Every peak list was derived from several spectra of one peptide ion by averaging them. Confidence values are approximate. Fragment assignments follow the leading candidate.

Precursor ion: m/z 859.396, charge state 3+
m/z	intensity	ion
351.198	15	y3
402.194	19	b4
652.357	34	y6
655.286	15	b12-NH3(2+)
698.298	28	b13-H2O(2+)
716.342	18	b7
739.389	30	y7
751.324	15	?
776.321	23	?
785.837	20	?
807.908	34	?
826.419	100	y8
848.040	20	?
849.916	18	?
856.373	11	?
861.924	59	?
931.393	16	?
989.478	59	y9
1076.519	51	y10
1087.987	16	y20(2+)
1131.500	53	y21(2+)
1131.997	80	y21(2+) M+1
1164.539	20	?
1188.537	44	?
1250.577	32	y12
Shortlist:
* NSLSSQVHDTEQSSSYSSSTLFGK, 0.90
Formula: C107H166N30O44 | Calculated mass: 2575.1674 Da | Order taken from the database: N1-L3, S5-V7, H8-Q12, S19-L21, F22-K24

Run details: The sample was taken from Zea mays. Fragmented using CID.